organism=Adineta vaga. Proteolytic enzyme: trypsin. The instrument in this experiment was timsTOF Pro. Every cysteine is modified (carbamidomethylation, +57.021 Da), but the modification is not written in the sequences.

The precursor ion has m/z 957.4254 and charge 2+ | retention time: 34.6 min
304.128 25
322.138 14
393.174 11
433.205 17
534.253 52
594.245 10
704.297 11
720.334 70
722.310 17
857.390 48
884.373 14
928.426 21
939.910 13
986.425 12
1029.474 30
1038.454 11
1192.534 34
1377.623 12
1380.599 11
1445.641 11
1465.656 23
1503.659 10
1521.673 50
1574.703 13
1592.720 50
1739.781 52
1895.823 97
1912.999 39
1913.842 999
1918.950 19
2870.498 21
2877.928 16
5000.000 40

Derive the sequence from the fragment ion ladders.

The precursor appears at m/z 957.4254 with charge 2+; its neutral mass is 1912.836 Da.

y ladder, read from the C-terminal end, beginning with water plus a proton (19.018):
y? 433.205: +414.187 = an unresolved gap
y? 534.253: +101.048 = T
y? 720.334: +186.081 = W
y? 857.390: +137.056 = H
y? 928.426: +71.036 = A
y? 1029.474: +101.048 = T
y? 1192.534: +163.060 = Y
y? 1377.623: +185.089 = possibly A + N, or G + Q
y? 1521.673: +144.050 = possibly G + S
y? 1592.720: +71.047 = A
y? 1739.781: +147.061 = F
Mass difference, last y ion to MH+: 174.06 = a mass that would fit S + S

Starting from a proton (1.007), the b series reads from the N-terminus:
b? 322.138: +321.131 = an unresolved gap
b? 393.174: +71.036 = A
b? 594.245: +201.071 = possibly N + S
b? 722.310: +128.065 = Q
b? 986.425: +264.115 = possibly T + Y
b? 1380.599: +394.174 = an unresolved gap

Given the precursor mass, the b ion at 594.245 and the y ion at 1377.623 break bonds that are 57.02 apart: G

These steps get as far as [gap 174.06]FA[gap 144.050]GQYTAHWT[gap 414.187], leaving the gaps open.

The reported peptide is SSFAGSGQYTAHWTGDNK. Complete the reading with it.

Gap 174.06 -> SS (174.064)
Gap 144.050 -> GS (144.053)
Gap 414.187 -> GDNK (414.186)
Whole peptide: calculated 1912.834 Da, measured 1912.836.

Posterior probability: 0.99
Annotation: 304.128 is b3-H2O, 322.138 is b3, 393.174 is b4, 433.205 is y4, 534.253 is y5, 594.245 is b7, 704.297 is b8-H2O, 720.334 is y6, 722.310 is b8, 857.390 is y7, 884.373 is b17++, 928.426 is y8, 986.425 is b10, 1029.474 is y9, 1192.534 is y10, 1377.623 is y12, 1380.599 is b13, 1503.659 is y14-H2O, 1521.673 is y14, 1574.703 is y15-H2O, 1592.720 is y15, 1739.781 is y16, 1913.842 is p